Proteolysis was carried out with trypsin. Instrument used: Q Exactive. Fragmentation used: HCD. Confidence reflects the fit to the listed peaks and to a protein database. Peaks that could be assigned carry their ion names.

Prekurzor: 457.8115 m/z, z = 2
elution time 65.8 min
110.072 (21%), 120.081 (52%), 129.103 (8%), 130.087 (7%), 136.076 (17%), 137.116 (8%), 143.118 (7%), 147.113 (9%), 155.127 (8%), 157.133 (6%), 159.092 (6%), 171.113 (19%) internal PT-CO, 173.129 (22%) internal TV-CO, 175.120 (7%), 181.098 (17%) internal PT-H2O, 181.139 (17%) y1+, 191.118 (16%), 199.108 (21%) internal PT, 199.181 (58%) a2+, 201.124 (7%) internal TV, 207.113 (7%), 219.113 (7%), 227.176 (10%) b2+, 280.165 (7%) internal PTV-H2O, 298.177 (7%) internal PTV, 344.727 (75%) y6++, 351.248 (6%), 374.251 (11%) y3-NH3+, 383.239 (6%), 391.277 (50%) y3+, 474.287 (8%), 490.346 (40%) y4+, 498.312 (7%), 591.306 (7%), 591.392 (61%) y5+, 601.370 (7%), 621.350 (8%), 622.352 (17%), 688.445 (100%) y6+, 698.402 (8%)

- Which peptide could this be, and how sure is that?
  LIPTVPLR[+6.0201]
Reliability: 0.99
Alternative assignments: -

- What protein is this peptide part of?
  RNA N(6)-adenosine-methyltransferase METTL16 (METTL16, Q86W50), residues 75 to 82.

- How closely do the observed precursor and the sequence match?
  Calculated m/z 457.8101 implies an error of +3.1 ppm.

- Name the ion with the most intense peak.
  m/z 688.445 is identified as y6+, representing the last 6 residues (PTVPLR), charge 1+.